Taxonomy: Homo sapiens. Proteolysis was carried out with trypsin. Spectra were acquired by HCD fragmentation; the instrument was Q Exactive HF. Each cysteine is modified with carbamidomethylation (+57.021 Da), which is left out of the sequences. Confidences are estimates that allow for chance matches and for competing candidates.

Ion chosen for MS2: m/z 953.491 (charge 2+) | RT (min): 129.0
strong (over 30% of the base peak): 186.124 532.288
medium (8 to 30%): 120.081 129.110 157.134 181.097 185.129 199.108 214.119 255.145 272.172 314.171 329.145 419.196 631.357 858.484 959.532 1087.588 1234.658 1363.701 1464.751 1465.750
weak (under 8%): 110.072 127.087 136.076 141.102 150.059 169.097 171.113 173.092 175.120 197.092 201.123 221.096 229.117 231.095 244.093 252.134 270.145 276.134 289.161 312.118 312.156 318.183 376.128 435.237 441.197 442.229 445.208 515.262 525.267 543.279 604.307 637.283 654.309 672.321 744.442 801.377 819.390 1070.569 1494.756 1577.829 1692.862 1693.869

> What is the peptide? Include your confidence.
1. NVDLTEFQTNLVPYPR | near certain

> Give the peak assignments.
imm F 120.081, imm Y 136.076, y1 175.120, a2 186.124, b2-NH3 197.092, internal-DL-CO 201.123, b2 214.119, internal-DL 229.117, internal-TE 231.095, y2-NH3 255.145, y2 272.172, internal-FQ 276.134, b3-NH3 312.118, b3 329.145, y3 435.237, b4 442.229, y4-NH3 515.262, b5-H2O 525.267, y4 532.288, b5 543.279, y5 631.357, b6-H2O 654.309, b6 672.321, y6 744.442, b7-H2O 801.377, b7 819.390, y7 858.484, y8 959.532, y9-NH3 1070.569, y9 1087.588, y10 1234.658, y11 1363.701, y12 1464.751, y12 isotope 1465.750, y13 1577.829, y14 1692.862, y14 isotope 1693.869

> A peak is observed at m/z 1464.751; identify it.
What appears at m/z 1464.751 is y12, namely the last 12 residues (TEFQTNLVPYPR), charge 1+.

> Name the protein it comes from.
Tubulin alpha-1A chain (TUBA1A, Q71U36), residues 249 to 264 (other genes whose proteins hold it: 6).

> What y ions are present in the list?
y1, y2, y3, y4, y5, y6, y7, y8, y9, y10, y11, y12, y13 and y14.

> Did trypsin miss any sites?
The peptide contains none.